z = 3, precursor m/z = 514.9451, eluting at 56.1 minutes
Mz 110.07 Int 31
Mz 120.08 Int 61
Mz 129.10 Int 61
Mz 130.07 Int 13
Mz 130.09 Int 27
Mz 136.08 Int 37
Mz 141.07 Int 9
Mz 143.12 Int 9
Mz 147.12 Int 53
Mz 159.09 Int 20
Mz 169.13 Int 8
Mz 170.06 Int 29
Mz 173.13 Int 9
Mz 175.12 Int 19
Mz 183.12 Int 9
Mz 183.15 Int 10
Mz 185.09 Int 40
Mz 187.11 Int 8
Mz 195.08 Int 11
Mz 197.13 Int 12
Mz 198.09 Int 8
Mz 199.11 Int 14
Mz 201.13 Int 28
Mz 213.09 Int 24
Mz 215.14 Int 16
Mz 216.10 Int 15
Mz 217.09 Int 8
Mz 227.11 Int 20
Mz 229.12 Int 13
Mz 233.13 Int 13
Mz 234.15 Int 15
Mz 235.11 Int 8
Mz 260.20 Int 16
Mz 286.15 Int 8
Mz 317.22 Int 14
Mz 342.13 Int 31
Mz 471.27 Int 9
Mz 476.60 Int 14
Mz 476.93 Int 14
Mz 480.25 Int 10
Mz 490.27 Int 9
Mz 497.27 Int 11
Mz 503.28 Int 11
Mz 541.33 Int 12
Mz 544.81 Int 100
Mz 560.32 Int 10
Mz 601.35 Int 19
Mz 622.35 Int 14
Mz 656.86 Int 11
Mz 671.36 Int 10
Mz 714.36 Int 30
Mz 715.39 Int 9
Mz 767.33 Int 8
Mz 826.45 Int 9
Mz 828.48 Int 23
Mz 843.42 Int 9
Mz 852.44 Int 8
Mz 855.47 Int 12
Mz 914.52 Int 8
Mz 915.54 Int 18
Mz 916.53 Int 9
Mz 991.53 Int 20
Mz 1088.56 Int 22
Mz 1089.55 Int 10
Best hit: DPELPYMRPPLSK
Confidence: almost certain
Modifications: none
Elemental formula: C70H111N17O20S
Calculated monoisotopic mass: 1541.7912 Da
Intensity explained: 41%
Cleavages seen: 8 of 12
Taxon: Homo sapiens
Peptide ends: one end was not made by the enzyme
Assignments:
Mz 110.07 Int 31 unknown
Mz 120.08 Int 61 unknown
Mz 129.10 Int 61 y1-18
Mz 130.07 Int 13 unknown
Mz 130.09 Int 27 y1-17
Mz 136.08 Int 37 imm. Y
Mz 141.07 Int 9 unknown
Mz 143.12 Int 9 unknown
Mz 147.12 Int 53 y1
Mz 159.09 Int 20 unknown
Mz 169.13 Int 8 unknown
Mz 170.06 Int 29 unknown
Mz 173.13 Int 9 unknown
Mz 175.12 Int 19 unknown
Mz 183.12 Int 9 unknown
Mz 183.15 Int 10 unknown
Mz 185.09 Int 40 a2
Mz 187.11 Int 8 unknown
Mz 195.08 Int 11 b2-18
Mz 197.13 Int 12 unknown
Mz 198.09 Int 8 unknown
Mz 199.11 Int 14 unknown
Mz 201.13 Int 28 unknown
Mz 213.09 Int 24 b2
Mz 215.14 Int 16 unknown
Mz 216.10 Int 15 unknown
Mz 217.09 Int 8 unknown
Mz 227.11 Int 20 unknown
Mz 229.12 Int 13 unknown
Mz 233.13 Int 13 unknown
Mz 234.15 Int 15 y2
Mz 235.11 Int 8 unknown
Mz 260.20 Int 16 unknown
Mz 286.15 Int 8 unknown
Mz 317.22 Int 14 unknown
Mz 342.13 Int 31 b3
Mz 471.27 Int 9 unknown
Mz 476.60 Int 14 unknown
Mz 476.93 Int 14 unknown
Mz 480.25 Int 10 unknown
Mz 490.27 Int 9 unknown
Mz 497.27 Int 11 unknown
Mz 503.28 Int 11 unknown
Mz 541.33 Int 12 y5
Mz 544.81 Int 100 y9^2
Mz 560.32 Int 10 unknown
Mz 601.35 Int 19 y10^2
Mz 622.35 Int 14 unknown
Mz 656.86 Int 11 y11-18^2
Mz 671.36 Int 10 unknown
Mz 714.36 Int 30 unknown
Mz 715.39 Int 9 unknown
Mz 767.33 Int 8 unknown
Mz 826.45 Int 9 unknown
Mz 828.48 Int 23 y7
Mz 843.42 Int 9 unknown
Mz 852.44 Int 8 unknown
Mz 855.47 Int 12 unknown
Mz 914.52 Int 8 unknown
Mz 915.54 Int 18 unknown
Mz 916.53 Int 9 unknown
Mz 991.53 Int 20 y8
Mz 1088.56 Int 22 unknown
Mz 1089.55 Int 10 unknown

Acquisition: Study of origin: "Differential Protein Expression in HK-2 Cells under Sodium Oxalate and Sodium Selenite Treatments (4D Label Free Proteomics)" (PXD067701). The sample was sourced from Homo sapiens. The sample: strain: HK-2; material: cells; treatment: sodium oxalate. Digested with trypsin. For these measurements the instrument was Q Exactive and fragmentation was done by HCD.